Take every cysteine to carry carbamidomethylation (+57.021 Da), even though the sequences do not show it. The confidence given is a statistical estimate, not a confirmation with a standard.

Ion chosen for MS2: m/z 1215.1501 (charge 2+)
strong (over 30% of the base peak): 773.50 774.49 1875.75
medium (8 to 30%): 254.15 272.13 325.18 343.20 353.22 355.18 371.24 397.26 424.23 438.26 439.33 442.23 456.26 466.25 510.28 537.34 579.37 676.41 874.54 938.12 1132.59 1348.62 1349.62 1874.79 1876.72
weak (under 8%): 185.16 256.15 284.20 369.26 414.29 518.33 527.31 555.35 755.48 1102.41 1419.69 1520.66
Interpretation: ASLVALPEQTASEEETPPPLLTK[Label:13C(6)15N(2)], high, 99%
Modifications: a heavy SILAC label on K23; Formula: C101[13C]6H177N23[15N]2O38; Monoisotopic mass: 2428.2828 Da; Mass error: +1.2 ppm; Cleavages seen: 14 of 22; Species: Homo sapiens; Observed mass: 2428.286 Da
Assigned peaks: 254.15 is b3-H2O | 256.15 is y2 | 272.13 is b3 | 343.20 is a4 | 353.22 is b4-H2O | 369.26 is y3 | 371.24 is b4 | 414.29 is a5 | 424.23 is b5-H2O | 442.23 is b5 | 527.31 is a6 | 537.34 is b6-H2O | 555.35 is b6 | 579.37 is y5 | 676.41 is y6 | 755.48 is y7-H2O | 773.50 is y7 | 774.49 is y7 13C | 874.54 is y8 | 938.12 is y17++ | 1132.59 is y10 | 1348.62 is y12 | 1349.62 is y12 13C | 1419.69 is y13 | 1520.66 is y14 | 1874.79 is y17 | 1875.75 is y17 13C

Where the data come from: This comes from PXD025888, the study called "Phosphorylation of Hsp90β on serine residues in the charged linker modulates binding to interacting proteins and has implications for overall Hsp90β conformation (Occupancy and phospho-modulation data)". Source species: Homo sapiens. Measured on Orbitrap Fusion. Fragment masses are of low resolution, good to about 0.5 m/z.